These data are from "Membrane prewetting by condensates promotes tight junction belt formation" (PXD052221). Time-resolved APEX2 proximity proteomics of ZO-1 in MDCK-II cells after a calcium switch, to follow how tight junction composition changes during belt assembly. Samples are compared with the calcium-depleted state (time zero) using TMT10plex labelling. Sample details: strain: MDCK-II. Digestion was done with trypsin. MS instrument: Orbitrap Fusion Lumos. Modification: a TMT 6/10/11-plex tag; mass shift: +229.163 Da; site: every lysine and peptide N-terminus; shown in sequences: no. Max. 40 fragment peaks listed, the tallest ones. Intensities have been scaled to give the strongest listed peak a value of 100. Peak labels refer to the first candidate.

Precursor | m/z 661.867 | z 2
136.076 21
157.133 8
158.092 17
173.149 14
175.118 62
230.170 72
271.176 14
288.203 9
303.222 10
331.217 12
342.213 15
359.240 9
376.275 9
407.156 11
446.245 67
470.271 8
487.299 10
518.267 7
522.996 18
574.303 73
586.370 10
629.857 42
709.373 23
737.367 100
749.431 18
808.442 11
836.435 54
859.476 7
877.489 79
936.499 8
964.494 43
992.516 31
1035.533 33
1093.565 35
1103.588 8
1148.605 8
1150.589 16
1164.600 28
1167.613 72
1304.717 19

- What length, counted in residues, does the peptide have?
  It has 9 residues.

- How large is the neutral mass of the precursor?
  From (m/z − 1.00728) × 2 we get 1321.719 Da.

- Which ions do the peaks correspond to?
  y1: 175.118
y2: 288.203
y3: 359.240
y4: 487.299
y5: 586.370
y6: 749.431
y7: 877.489
y8: 992.516
b1: 331.217
b2: 446.245
b3: 574.303
b4: 737.367
b5: 836.435
b6: 964.494
b7: 1035.533
b8: 1148.605
y1-NH3: 158.092
y2-NH3: 271.176
y3-NH3: 342.213
y4-NH3: 470.271
a1: 303.222
a4: 709.373
a5: 808.442
a6: 936.499
internal DQY: 407.156
imm Y: 136.076
intact tag: 230.170

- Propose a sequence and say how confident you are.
  TDQYVQALR
Assignment confidence: 99%

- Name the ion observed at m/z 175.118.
  It is y1 at m/z 175.118: the last residue (R), charge 1+.